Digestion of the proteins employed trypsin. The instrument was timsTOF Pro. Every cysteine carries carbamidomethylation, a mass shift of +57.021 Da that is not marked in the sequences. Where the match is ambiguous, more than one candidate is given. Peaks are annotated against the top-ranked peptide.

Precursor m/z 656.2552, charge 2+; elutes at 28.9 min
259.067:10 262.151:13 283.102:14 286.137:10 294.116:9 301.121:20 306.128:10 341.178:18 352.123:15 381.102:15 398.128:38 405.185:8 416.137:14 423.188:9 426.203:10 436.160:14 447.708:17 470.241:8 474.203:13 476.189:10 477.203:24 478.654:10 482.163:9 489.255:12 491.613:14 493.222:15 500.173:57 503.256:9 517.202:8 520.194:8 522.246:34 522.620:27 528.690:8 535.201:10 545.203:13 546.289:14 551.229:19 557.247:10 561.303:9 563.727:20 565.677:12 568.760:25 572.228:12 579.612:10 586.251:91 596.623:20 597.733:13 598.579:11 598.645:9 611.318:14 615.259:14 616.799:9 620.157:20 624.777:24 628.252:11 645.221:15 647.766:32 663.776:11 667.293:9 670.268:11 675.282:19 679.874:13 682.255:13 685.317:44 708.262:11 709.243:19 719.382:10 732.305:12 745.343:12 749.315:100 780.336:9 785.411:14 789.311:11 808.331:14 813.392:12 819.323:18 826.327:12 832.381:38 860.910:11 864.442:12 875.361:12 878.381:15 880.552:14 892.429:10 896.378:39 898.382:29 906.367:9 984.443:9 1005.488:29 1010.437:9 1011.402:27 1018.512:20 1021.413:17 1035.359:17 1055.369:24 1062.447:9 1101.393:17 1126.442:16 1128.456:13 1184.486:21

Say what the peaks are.
423.188 y3, 586.251 y4, 749.315 y5, 896.378 y6, 1011.402 y7, 416.137 b4, 685.317 y5-CH4SO, 832.381 y6-CH4SO, 878.381 y6-H2O, 283.102 b3-H2O, 398.128 b4-H2O, 545.203 b5-H2O, 708.262 b6-H2O, 709.243 b6-NH3

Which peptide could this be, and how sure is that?
EGNDFYYEM[+15.9949]K
How sure: confident, 99%

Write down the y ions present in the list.
y3, y4, y5, y6 and y7.

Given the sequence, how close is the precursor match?
The calculated m/z is 656.2635, so the error is -12.7 ppm.

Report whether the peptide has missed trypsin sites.
No site was missed.

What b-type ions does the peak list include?
b4.